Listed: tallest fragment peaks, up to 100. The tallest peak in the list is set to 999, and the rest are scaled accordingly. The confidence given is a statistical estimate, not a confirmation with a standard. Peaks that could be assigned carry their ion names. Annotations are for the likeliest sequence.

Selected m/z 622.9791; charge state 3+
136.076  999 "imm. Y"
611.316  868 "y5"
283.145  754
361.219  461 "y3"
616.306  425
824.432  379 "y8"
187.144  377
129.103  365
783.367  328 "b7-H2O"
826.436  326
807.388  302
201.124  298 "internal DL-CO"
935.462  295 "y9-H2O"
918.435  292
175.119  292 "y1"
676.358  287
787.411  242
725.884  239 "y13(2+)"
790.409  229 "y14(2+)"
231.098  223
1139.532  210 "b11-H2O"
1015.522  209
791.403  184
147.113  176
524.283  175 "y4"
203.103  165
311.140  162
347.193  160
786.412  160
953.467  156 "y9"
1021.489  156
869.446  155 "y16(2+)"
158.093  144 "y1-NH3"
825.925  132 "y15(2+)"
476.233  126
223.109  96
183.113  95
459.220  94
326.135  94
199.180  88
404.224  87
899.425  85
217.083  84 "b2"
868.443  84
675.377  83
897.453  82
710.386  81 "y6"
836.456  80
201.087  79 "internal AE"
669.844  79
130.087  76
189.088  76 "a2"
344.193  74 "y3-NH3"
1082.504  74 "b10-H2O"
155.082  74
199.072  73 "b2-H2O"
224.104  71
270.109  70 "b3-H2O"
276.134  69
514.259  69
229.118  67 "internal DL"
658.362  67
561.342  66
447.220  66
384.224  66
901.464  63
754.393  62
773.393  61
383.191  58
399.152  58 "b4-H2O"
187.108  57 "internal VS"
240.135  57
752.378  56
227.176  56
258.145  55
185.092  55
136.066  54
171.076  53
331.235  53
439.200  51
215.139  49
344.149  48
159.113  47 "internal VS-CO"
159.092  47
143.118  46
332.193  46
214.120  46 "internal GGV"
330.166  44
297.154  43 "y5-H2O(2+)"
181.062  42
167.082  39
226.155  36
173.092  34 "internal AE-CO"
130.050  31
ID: ESAEIRDLEGGVSYSVR
Confidence in the match: very strong, 99%
Mods: none | Calculated mass: 1865.9119 Da | Mass error: +1.9 ppm | Bond coverage: 11 of 16 | From protein: Collagen alpha-1(VII) chain (Col7a1, Q63870) | Order taken from the database: I5-L8, S15-V16

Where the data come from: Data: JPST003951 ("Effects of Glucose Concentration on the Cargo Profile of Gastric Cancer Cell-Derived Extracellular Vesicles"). Organism(s): Mus musculus. The peptides result from digestion with trypsin. Source instrument: Q Exactive.